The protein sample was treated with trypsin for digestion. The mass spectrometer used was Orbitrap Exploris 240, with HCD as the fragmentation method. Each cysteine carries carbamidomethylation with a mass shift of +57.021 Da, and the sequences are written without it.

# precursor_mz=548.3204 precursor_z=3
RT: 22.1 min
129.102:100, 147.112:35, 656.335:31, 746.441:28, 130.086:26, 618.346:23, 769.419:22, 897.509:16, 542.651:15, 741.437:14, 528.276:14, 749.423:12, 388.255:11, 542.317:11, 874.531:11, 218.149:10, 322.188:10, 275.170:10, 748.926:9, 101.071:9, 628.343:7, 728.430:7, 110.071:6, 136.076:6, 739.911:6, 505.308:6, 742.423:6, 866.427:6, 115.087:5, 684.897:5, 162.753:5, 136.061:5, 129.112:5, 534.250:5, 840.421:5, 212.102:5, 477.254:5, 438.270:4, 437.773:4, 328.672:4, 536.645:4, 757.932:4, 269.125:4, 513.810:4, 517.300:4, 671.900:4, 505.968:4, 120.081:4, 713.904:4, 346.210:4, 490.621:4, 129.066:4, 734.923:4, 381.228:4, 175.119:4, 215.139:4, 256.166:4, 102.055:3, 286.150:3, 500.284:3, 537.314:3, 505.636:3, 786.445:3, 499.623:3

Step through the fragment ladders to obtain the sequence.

Taking the precursor at m/z 548.3204 with its charge of 3+, we get a neutral mass of 1641.939 Da.

y series, C-terminal end first, starting from the mass of water plus a proton (19.018):
y1 147.112: +128.094 = K
y2 218.149: +71.037 = A
y3 275.170: +57.021 = G
y4 388.255: +113.085 = L/I
y5 517.300: +129.045 = E
y6 618.346: +101.046 = T
y7 746.441: +128.095 = K
y8 874.531: +128.090 = K
Intact peptide (MH+) less the final y ion: 768.42 = an unassigned stretch

Starting from a proton (1.007), the b series reads from the N-terminus:
b2 286.150: +285.143 = a gap that may be E + R, or V + W (this step gives no order)
b4 528.276: +242.126 = a gap that may be E + L/I, or K + N (this step gives no order)
b5 656.335: +128.059 = Q
b6 769.419: +113.084 = L/I
b7 897.509: +128.090 = K

Together the steps give [285.143][242.126]QLKKTELGAK, with each open stretch written as its mass. Mass does not tell L from I, so L stands for either.

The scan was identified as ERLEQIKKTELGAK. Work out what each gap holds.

ER weighs 285.144, for the gap of 285.143.
LE weighs 242.127, for the gap of 242.126.
Whole peptide: calculated 1641.941 Da, measured 1641.939.

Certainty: 0.99
Marked peaks: 101.071 -> Imm-Q, 102.055 -> a1, 129.066 -> int(GA), 129.102 -> y1-H2O, 129.112 -> Imm-R, 130.086 -> y1-NH3, 147.112 -> y1, 218.149 -> y2, 269.125 -> b2-NH3, 275.170 -> y3, 286.150 -> b2, 328.672 -> b5 2+, 381.228 -> b3-H2O, 388.255 -> y4, 437.773 -> y8 2+, 438.270 -> y8 2+ iso1, 500.284 -> a4, 505.308 -> y13 3+, 517.300 -> y5, 528.276 -> b4, 542.317 -> parent-H2O 3+, 542.651 -> parent-NH3 3+, 618.346 -> y6, 628.343 -> b10 2+, 656.335 -> b5, 684.897 -> b11 2+, 728.430 -> y7-H2O, 739.911 -> b13-H2O 2+, 746.441 -> y7, 748.926 -> b13 2+, 749.423 -> b13 2+ iso1, 769.419 -> b6, 874.531 -> y8, 897.509 -> b7